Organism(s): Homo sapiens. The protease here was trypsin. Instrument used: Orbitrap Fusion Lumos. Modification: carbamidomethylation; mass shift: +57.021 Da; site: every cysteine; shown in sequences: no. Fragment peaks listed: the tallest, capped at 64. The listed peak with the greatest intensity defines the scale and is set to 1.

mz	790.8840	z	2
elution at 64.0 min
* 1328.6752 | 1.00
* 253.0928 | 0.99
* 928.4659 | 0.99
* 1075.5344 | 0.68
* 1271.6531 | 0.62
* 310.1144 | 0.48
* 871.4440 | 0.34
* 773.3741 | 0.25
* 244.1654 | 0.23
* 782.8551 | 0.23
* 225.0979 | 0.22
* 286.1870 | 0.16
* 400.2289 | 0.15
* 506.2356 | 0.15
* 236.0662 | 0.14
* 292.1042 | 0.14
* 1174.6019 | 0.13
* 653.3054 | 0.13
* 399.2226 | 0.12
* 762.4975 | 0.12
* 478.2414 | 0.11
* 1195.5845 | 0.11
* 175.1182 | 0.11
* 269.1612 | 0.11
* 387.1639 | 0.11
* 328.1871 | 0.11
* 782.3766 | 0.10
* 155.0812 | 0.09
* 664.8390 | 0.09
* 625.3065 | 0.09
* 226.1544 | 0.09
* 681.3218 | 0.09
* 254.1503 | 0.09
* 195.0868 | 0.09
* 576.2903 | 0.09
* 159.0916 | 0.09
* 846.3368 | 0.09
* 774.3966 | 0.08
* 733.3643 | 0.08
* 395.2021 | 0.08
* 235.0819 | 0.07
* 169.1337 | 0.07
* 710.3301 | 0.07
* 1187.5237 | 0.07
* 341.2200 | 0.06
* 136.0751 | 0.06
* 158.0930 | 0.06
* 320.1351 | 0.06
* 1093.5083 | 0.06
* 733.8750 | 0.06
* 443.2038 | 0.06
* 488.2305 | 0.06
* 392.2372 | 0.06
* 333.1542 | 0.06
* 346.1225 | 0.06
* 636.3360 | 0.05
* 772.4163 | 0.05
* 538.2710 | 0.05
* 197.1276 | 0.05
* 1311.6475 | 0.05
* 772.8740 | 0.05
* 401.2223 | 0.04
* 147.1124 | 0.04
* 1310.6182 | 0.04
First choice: DHGPVFGPCSQLPR(+14.02)
Est. probability: 55%
Assignments: 155.0812 (internal GP), 169.1337 (internal PV-CO), 195.0868 (internal HG), 197.1276 (internal PV), 225.0979 (a(2)), 235.0819 (b(2)-H2O), 253.0928 (b(2)), 254.1503 (internal GPV), 269.1612 (y(2)-NH3), 286.1870 (y(2)), 292.1042 (b(3)-H2O), 310.1144 (b(3)), 478.2414 (a(5)), 506.2356 (b(5)), 538.2710 (y(9)++), 625.3065 (a(6)), 636.3360 (y(11)++), 653.3054 (b(6)), 664.8390 (y(12)++), 710.3301 (b(7)), 733.3643 (y(13)++), 774.3966 (y(6)), 782.3766 (precursor-NH3++), 871.4440 (y(7)), 928.4659 (y(8)), 1075.5344 (y(9)), 1174.6019 (y(10)), 1271.6531 (y(11)), 1311.6475 (y(12)-NH3), 1328.6752 (y(12))